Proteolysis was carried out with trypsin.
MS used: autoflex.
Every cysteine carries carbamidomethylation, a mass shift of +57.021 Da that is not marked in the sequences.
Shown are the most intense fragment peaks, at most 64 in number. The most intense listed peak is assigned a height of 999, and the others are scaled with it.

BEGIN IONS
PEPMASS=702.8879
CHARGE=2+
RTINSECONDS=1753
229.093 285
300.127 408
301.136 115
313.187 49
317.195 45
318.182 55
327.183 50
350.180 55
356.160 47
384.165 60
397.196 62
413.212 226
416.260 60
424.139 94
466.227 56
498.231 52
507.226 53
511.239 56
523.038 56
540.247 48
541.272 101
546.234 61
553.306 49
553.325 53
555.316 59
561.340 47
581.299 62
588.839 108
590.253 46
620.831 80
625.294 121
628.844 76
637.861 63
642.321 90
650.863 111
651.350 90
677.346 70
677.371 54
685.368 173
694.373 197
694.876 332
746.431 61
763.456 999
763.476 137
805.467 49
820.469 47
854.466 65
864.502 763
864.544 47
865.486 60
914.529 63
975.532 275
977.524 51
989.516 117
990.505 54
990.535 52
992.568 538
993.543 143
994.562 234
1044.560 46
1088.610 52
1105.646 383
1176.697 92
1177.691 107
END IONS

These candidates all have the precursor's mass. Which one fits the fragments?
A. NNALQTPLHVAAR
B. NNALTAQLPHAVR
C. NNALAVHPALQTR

Answer A: NNALQTPLHVAAR.

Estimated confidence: confident
Assigned peaks: 229.09: b2; 300.13: b3; 313.19: int. ALQ; 317.20: y3; 413.21: b4; 416.26: y4; 541.27: b5; 553.33: y5; 588.84: y11^2; 625.29: b6-17; 642.32: b6; 694.37: precursor-17^2; 694.88: precursor-17^2 iso1; 746.43: y7-17; 763.46: y7; 864.50: y8; 975.53: y9-17; 989.52: b9; 992.57: y9; 1088.61: y10-17; 1105.65: y10; 1176.70: y11; 1177.69: y11 iso1